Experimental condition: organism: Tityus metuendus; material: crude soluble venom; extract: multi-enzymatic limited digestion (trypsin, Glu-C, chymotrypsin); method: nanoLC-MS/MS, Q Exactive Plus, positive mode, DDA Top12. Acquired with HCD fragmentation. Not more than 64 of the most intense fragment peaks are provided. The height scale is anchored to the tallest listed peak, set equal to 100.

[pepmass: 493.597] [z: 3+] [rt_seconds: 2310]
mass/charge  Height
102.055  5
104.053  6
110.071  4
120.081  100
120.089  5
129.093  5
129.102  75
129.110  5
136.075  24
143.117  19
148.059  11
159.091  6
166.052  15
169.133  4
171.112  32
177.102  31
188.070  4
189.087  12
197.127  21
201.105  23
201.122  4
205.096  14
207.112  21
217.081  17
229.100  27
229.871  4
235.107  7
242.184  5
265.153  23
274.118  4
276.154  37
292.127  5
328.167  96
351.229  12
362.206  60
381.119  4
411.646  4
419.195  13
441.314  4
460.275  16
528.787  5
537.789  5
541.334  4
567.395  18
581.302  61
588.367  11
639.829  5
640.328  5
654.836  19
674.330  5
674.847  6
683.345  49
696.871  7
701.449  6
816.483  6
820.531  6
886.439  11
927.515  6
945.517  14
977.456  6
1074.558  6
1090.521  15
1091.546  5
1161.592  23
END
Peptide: LGFSEEDLKAIKE
Conf.: secure, 99%
PTMs: none | Molecular formula: C66H107N15O23 | Calculated mass: 1477.7664 Da | Share of listed intensity explained: 54% | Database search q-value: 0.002 | Precursor neutral mass: 1477.769 Da | Stretches of unproven order: none
Fragment assignments:
ion	m/z
y1 +E	148.059
y2 +K	276.154
y4 +AI	460.275
y5 +K	588.367
y6 +L	701.449
y6++	351.229
y7 +D	816.483
y8 +E	945.517
y9 +E	1074.558
y9++	537.789
y10 +S	1161.592
y10++	581.302
y11++ +F	654.836
y12++ +G	683.345
b2 +LG	171.112
b10	1090.521
y8-H2O	927.515
y9-H2O++	528.787
y12-H2O++	674.330
a2	143.117
internal GF-CO	177.102
internal SE-CO	189.087
internal GF	205.096
internal FS-CO	207.112
internal SE	217.081
internal FS	235.107
internal LK	242.184
internal GFS-H2O	274.118
internal GFS	292.127
internal KAIK	441.314
immonium E	102.055
immonium F	120.081